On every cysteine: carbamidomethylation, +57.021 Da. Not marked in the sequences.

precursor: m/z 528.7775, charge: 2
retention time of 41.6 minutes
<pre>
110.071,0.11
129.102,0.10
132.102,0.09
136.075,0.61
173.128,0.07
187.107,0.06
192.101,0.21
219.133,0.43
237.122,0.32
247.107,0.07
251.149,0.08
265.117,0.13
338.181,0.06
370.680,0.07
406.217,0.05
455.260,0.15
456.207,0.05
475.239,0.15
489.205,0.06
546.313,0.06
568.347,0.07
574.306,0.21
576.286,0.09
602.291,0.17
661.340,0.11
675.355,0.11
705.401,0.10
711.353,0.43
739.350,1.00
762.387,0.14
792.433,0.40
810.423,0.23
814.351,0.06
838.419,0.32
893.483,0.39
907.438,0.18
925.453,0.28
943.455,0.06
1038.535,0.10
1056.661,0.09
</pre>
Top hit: YTSHLHVSL
Assignment confidence: secure
Competing matches: n/a
Modifications: none
Elemental formula: C48H73N13O14
Calculated mass: 1055.5400 Da
Precursor error: +0.4 ppm
Matched intensity: 79%
Backbone bonds with an ion: 8 of 8
Protein: Protein bicaudal D homolog 2 (BICD2, Q8TD16)
Protein positions: 272-280
Precursor neutral mass: 1055.540 Da
Order not shown by the fragments: none
Peak identities:
<pre>
110.071,0.11 "immonium H"
129.102,0.10 "n/a"
132.102,0.09 "y1"
136.075,0.61 "immonium Y"
173.128,0.07 "n/a"
187.107,0.06 "int. VS"
192.101,0.21 "n/a"
219.133,0.43 "y2"
237.122,0.32 "a2"
247.107,0.07 "b2-H2O"
251.149,0.08 "int. HL"
265.117,0.13 "b2"
338.181,0.06 "int. SHL"
370.680,0.07 "n/a"
406.217,0.05 "n/a"
455.260,0.15 "y4"
456.207,0.05 "n/a"
475.239,0.15 "int. SHLH"
489.205,0.06 "b4"
546.313,0.06 "n/a"
568.347,0.07 "y5"
574.306,0.21 "n/a"
576.286,0.09 "n/a"
602.291,0.17 "b5"
661.340,0.11 "n/a"
675.355,0.11 "n/a"
705.401,0.10 "y6"
711.353,0.43 "a6"
739.350,1.00 "b6"
762.387,0.14 "n/a"
792.433,0.40 "y7"
810.423,0.23 "a7"
814.351,0.06 "n/a"
838.419,0.32 "b7"
893.483,0.39 "y8"
907.438,0.18 "b8-H2O"
925.453,0.28 "b8"
943.455,0.06 "n/a"
1038.535,0.10 "n/a"
1056.661,0.09 "n/a"
</pre>

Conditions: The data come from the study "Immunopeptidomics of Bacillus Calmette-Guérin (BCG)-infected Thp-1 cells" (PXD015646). The sample: organism: Homo sapiens infected with Mycobacterium bovis BCG; strain: THP-1; material: macrophage-like cells (PMA-differentiated); treatment: infection with BCG-GFP; extract: HLA class I-bound peptides (W6/32 immunoprecipitation); fraction: pooled odd HPLC fractions. No digest: the peptides were measured without adding a protease. Acquisition was done on Orbitrap Fusion Lumos.